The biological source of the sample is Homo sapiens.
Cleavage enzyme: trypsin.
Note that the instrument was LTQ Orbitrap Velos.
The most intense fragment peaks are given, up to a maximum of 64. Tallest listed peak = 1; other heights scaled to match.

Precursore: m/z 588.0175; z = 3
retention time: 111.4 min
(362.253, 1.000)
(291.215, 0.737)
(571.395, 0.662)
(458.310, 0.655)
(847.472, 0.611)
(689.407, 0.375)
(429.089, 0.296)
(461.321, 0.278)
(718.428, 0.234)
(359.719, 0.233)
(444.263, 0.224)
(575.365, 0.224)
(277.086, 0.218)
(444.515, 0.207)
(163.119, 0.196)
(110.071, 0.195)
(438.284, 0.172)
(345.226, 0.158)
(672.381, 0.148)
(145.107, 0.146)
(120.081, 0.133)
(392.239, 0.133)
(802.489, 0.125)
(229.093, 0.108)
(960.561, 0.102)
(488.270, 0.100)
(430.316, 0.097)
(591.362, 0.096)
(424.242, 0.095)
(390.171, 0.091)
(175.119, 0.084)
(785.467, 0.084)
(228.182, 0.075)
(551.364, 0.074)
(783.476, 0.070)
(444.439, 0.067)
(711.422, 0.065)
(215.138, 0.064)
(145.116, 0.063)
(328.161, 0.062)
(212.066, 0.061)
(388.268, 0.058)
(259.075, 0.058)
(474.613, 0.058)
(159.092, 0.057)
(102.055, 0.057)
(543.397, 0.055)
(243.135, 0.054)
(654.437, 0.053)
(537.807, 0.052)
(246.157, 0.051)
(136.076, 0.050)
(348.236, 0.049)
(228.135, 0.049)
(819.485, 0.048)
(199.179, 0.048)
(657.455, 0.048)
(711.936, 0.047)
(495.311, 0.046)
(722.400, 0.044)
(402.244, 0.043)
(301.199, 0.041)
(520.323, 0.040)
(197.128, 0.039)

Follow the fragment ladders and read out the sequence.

The precursor, m/z 588.0175 with charge state 3+, has neutral mass 1761.031 Da.

y ions read from the C-terminal end; the starting point is water plus a proton (19.018):
y1 291.215: +272.197 = K(+144.10)
y2 362.253: +71.038 = A
y3 461.321: +99.068 = V
y4 575.365: +114.044 = N
y5 689.407: +114.042 = N
y6 802.489: +113.082 = L/I
The last y ion falls 959.55 short of MH+, which corresponds to an open gap

Stepping through the b ions from the N-terminus, beginning from a proton (1.007):
b1 246.157: +245.150 = T with the terminal +144.10
b2 345.226: +99.069 = V
b3 458.310: +113.084 = L/I
b4 571.395: +113.085 = L/I
b5 718.428: +147.033 = M(+15.99)
b6 847.472: +129.044 = E
b7 960.561: +113.089 = L/I

The peptide matched here is (itraq4)-TVLIM(ox)ELINNVAK(itraq4); its mass is calculated as 1761.031 Da. These steps cannot tell L from I.

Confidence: high, 99%
Peak identities:
| m/z | ion |
|---|---|
| 102.06 | immonium E |
| 215.14 | internal EL-28 |
| 228.14 | internal IN |
| 229.09 | internal NN |
| 243.14 | internal EL |
| 246.16 | b1 |
| 259.08 | internal M(ox)E-18 |
| 277.09 | internal M(ox)E |
| 291.22 | y1 |
| 328.16 | internal NNV |
| 345.23 | b2 |
| 362.25 | y2 |
| 390.17 | internal IM(ox)E |
| 430.32 | a3 |
| 458.31 | b3 |
| 461.32 | y3 |
| 543.40 | a4 |
| 571.40 | b4 |
| 575.37 | y4 |
| 672.38 | y5-17 |
| 689.41 | y5 |
| 718.43 | b5 |
| 783.48 | b6-64 |
| 785.47 | y6-17 |
| 802.49 | y6 |
| 847.47 | b6 |
| 960.56 | b7 |
Probably co-isolated: (itraq4)-VIYAMAEDGLLFK(itraq4) [z=3] - y2 438.28, b3 520.32, y3 551.36, b4 591.36, b5 722.40